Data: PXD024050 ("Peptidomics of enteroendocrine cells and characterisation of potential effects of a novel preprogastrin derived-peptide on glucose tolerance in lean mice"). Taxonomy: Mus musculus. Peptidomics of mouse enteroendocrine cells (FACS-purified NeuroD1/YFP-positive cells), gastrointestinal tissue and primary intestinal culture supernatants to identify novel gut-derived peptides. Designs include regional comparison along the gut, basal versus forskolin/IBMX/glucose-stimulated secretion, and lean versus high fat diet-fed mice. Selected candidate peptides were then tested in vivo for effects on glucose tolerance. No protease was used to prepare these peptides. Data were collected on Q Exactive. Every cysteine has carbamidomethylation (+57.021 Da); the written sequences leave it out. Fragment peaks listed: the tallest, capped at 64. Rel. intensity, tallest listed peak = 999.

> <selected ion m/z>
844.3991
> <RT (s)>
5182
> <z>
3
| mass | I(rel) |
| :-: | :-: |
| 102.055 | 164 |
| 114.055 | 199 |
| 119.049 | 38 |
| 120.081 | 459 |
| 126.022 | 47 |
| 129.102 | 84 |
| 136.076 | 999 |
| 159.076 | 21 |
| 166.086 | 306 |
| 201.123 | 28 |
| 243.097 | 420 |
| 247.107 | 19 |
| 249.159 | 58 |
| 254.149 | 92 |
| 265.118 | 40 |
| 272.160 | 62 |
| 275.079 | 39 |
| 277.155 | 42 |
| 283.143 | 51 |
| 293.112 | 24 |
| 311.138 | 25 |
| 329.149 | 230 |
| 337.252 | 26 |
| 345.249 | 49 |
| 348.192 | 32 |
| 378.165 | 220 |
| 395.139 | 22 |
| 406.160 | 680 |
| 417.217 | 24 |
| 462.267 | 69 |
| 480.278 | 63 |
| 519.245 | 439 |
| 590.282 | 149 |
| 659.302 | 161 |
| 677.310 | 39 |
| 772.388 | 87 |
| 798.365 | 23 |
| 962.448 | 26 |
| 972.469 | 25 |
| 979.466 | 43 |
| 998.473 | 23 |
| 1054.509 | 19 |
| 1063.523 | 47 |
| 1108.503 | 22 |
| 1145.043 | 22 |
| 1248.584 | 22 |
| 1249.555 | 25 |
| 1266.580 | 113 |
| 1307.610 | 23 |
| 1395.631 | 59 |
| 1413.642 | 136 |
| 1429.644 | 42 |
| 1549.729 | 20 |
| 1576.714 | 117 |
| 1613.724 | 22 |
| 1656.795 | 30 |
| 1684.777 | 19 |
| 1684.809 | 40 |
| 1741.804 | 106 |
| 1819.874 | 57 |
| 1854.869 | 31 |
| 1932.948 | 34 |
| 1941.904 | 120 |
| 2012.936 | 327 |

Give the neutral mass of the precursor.
A neutral mass of 2530.175 Da follows from (m/z − 1.00728) × 3.

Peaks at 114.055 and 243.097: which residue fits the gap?
A residue mass of 129.043, that of glutamate (E), matches the observed gap of 129.042.

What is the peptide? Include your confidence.
(+42.01)-AEYLASIFGTEKDKVNCSFYF (prob. 99%)

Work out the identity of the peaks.
102.055	immonium E
114.055	b1+
120.081	immonium F
136.076	immonium Y
159.076	int. AS
166.086	y1+
201.123	int. SI
243.097	b2+
249.159	int. YL-CO
254.149	int. LAS-H2O
265.118	int. EY-CO
272.160	int. LAS
275.079	int. NC
277.155	int. YL
293.112	int. EY
311.138	y2-H2O+
329.149	y2+
348.192	int. YLA
378.165	a3+
395.139	int. CSF
406.160	b3+
519.245	b4+
590.282	b5+
659.302	b6-H2O+
677.310	b6+
772.388	b7-H2O+
962.448	y16-H2O++
1054.509	y18-H2O++
1063.523	y18++
1145.043	y19++
1307.610	y10+
1576.714	y13-H2O+
1854.869	y15+
1941.904	y16+
2012.936	y17+

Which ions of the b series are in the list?
b1, b2, b3, b4, b5 and b6.

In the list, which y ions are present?
y1, y2, y10, y15, y16, y17, y18 and y19.

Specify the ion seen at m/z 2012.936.
The peak at m/z 2012.936 is assigned to y17+, which represents the last 17 residues (ASIFGTEKDKVNCSFYF), charge 1+.

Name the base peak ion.
Peak m/z 136.076 -> immonium Y: the immonium ion of tyrosine.